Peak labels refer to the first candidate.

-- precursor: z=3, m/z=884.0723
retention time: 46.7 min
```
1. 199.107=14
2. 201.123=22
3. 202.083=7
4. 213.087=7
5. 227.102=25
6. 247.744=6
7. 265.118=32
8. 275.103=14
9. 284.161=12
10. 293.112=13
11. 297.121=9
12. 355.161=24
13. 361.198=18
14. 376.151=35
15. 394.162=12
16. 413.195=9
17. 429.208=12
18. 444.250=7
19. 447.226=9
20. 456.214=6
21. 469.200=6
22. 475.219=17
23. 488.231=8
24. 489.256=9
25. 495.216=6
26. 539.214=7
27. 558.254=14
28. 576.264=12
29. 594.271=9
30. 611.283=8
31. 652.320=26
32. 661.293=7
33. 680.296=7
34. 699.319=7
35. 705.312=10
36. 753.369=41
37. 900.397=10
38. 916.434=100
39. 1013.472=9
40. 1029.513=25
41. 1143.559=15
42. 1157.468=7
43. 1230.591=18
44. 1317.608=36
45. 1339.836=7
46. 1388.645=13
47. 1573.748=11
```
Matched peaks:
y(2) +WR	361.20
y(3) +Q	489.26
y(4) +Y	652.32
y(5) +T	753.37
y(6) +Y	916.43
y(7) +I	1029.51
y(8) +N	1143.56
y(9) +S	1230.59
y(10) +S	1317.61
y(11) +A	1388.65
y(14) +GGA	1573.75
b(2) +EY	293.11
b(3) +T	394.16
b(5) +VT	594.27
b(2)-H2O	275.10
b(3)-H2O	376.15
b(4)-H2O	475.22
b(5)-H2O	576.26
b(6)-H2O	705.31
a(2)	265.12
internal-EP-CO	199.11
internal-TV	201.12
internal-SN	202.08
internal-EP	227.10
internal-PEQ	355.16
internal-PEQGG	469.20
Top candidate: EYTVTEPEQGGAASSNIYTYQWR 0.99
Modifications: none
Precursor error: -1.2 ppm
Matched intensity: 77%
Cleavages seen: 14 of 22
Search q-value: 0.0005
Observed mass: 2649.195 Da
Stretches of unproven order: E1-Y2, V4-T5, E6-Q9, G10-A12, W22-R23

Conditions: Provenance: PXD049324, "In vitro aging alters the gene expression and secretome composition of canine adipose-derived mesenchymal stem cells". Taxon: Canis lupus familiaris. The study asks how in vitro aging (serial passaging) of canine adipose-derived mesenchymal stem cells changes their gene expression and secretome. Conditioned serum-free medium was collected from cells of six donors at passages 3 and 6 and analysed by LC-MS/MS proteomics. Conditions of this sample: strain: adipose-derived mesenchymal stem cells; material: secretome (conditioned culture medium); health: healthy donor; medium: serum-free DMEM low glucose, 48 h; extract: TCA/deoxycholate protein precipitation, trypsin digest. The protease here was trypsin. Instrument for these spectra: Q Exactive Plus.